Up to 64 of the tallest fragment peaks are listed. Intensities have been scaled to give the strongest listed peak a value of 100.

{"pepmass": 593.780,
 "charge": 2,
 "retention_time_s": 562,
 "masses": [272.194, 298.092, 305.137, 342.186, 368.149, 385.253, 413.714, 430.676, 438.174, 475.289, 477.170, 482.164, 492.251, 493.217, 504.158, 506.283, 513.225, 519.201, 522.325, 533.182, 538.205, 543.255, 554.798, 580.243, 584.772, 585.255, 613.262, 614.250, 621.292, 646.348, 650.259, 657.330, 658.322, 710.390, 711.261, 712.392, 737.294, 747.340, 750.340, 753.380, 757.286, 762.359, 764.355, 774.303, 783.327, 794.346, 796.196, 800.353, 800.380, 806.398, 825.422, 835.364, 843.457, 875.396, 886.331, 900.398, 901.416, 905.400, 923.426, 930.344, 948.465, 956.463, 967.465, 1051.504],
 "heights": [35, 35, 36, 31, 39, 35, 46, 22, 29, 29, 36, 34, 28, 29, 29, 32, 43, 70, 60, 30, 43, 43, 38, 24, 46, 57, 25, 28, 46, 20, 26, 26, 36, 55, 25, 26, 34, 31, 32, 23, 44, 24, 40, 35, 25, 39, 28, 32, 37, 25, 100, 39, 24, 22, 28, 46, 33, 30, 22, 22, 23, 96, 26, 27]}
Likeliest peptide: TEMDSTHPIR
Estimated probability: 99%
Not ruled out: none
PTMs: none
Share of listed intensity explained: 21%
Cleavages seen: 6 of 9
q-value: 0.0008
Observed mass: 1185.545 Da
Marked peaks: 385.253 is y3; 522.325 is y4; 710.390 is y6; 825.422 is y7; 956.463 is y8; 543.255 is y9++; 477.170 is b4; 584.772 is precursor-H2O++

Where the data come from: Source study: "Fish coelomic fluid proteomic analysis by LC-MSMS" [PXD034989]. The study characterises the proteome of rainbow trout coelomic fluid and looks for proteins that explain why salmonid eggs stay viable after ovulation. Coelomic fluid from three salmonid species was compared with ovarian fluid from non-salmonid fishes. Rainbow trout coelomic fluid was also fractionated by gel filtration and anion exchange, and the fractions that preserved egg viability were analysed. Protease: trypsin. Data acquired on timsTOF Pro.